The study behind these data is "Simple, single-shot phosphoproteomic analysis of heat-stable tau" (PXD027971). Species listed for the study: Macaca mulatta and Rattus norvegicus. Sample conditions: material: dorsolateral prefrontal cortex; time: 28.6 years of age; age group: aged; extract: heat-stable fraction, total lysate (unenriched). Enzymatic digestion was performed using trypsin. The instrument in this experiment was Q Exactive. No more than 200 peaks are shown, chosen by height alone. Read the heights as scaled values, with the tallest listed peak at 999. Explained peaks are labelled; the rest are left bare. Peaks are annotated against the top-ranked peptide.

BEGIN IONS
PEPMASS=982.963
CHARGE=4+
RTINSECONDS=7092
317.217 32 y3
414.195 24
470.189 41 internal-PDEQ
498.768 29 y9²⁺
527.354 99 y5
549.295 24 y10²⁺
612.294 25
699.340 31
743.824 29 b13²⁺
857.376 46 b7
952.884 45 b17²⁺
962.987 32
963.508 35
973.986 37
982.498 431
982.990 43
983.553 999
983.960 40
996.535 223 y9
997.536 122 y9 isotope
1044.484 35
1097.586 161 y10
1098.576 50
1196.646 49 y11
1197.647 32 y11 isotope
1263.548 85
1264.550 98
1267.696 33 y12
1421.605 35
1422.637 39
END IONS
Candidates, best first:
* HEEVSQFKEEGDASEDSPLSSASSQAVTPDEQPILGK [high]
Elemental formula: C165H258N44O67; Matched intensity: 32%; Cleavages seen: 9 of 36; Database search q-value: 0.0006; Residues the ladder does not order: H1-F7, K8-A13, S14-S17, P18-Q25, P29-Q32, P33-I34, L35-K37